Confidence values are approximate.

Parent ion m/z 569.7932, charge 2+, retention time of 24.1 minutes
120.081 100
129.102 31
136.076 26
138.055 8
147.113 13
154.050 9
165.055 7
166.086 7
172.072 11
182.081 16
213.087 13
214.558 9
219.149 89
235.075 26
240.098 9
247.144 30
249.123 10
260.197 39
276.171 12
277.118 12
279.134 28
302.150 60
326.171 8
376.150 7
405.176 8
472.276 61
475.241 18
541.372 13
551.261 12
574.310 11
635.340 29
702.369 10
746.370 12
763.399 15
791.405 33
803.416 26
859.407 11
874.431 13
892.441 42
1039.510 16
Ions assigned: 147.113 -> y1; 260.197 -> y2; 472.276 -> y4; 635.340 -> y5; 763.399 -> y6; 892.441 -> y7; 1039.510 -> y8; 247.144 -> b2; 129.102 -> y1-H2O; 746.370 -> y6-NH3; 874.431 -> y7-H2O; 219.149 -> a2; 213.087 -> internal PD; 249.123 -> internal FE-CO; 277.118 -> internal FE; 326.171 -> internal PDL; 376.150 -> internal YPD; 405.176 -> internal FEQ; 120.081 -> imm F; 136.076 -> imm Y
Proposed peptides: {"VFEQYPDLK": "firm, 99%"}
Chemical formula: C54H79N11O16; Error: +1.1 ppm; Bonds covered: 7 of 8; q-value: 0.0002; Cleavage: one end was not made by the enzyme; Order taken from the database: P6-D7

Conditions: The sample was obtained from Legionella pneumophila. Cleavage enzyme: trypsin. Instrument: Q Exactive, HCD.